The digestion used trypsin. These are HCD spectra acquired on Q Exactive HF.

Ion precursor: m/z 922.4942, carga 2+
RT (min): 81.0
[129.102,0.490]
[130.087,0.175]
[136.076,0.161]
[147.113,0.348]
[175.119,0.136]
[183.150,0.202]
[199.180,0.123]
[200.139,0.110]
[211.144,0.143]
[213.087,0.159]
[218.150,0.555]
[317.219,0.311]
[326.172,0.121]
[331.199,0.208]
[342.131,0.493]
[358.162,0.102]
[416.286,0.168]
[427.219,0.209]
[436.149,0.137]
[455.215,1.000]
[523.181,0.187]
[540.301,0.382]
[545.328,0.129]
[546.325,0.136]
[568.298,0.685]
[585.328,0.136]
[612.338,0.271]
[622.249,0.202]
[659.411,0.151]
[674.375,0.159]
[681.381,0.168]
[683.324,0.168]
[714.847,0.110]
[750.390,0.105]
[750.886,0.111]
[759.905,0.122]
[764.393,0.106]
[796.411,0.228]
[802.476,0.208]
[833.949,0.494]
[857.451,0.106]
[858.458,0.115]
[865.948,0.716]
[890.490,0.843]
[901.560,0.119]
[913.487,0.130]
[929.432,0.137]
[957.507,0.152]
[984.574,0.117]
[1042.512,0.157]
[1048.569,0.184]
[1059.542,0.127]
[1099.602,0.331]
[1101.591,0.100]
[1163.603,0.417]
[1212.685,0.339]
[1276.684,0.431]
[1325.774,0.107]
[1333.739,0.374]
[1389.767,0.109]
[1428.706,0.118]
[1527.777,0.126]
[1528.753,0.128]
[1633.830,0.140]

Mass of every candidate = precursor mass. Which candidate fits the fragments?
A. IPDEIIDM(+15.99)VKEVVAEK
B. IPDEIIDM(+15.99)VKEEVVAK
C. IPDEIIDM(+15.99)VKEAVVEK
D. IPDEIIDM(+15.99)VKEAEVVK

B

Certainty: 99%
Ion assignments:
  129.10 y1-H2O
  130.09 y1-NH3
  147.11 y1
  183.15 a2
  200.14 y2-H2O
  211.14 b2
  213.09 int(PD)
  218.15 y2
  317.22 y3
  326.17 b3
  342.13 int(PDE)
  358.16 int(DEI)
  416.29 y4
  427.22 a4
  455.22 b4
  540.30 a5
  545.33 y5
  568.30 b5
  674.38 y6
  681.38 b6
  683.32 int(PDEIID)
  714.85 b12++
  759.91 y13++
  764.39 b13++
  796.41 b7
  802.48 y7
  833.95 y15-CH4SO++
  865.95 y15++
  890.49 parent-CH4SO++
  913.49 parent-H2O++
  984.57 y9-CH4SO
  1042.51 b9
  1048.57 y9
  1099.60 y10-CH4SO
  1163.60 y10
  1212.69 y11-CH4SO
  1276.68 y11
  1325.77 y12-CH4SO
  1389.77 y12
  1428.71 b12
  1527.78 b13
  1633.83 y14